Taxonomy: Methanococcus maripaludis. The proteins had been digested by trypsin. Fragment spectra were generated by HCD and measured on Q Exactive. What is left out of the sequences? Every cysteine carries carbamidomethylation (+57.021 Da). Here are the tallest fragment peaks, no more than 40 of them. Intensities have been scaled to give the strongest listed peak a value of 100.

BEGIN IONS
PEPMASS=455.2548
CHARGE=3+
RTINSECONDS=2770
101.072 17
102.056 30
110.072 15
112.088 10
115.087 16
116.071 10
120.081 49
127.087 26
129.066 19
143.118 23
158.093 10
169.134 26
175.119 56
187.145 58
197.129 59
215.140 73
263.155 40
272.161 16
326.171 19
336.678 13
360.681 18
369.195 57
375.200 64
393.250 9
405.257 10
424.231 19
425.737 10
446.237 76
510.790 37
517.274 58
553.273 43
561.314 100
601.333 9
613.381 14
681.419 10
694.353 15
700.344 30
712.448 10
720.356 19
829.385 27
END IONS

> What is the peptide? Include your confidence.
EITIGIPDRHGR
Posterior probability: 98%
Lower-ranked matches: n/a

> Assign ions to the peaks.
175.12 y(1) | 263.16 y(4)^2+ | 425.74 y(7)^2+ | 510.79 y(9)^2+ | 561.31 y(10)^2+ | 158.09 y(1)-NH3 | 720.36 y(6)-NH3 | 360.68 y(6)-NH3^2+ | 326.17 b(3)-H2O | 102.06 a(1) | 215.14 a(2) | 272.16 int TIG | 110.07 imm(H) | 112.09 imm(R-NH3)

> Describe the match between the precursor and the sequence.
Error in ppm: +4.2 (calculated m/z 455.2529).

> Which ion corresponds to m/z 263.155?
The signal at m/z 263.155 is annotated y(4)^2+: the last 4 residues (RHGR), charge 2+.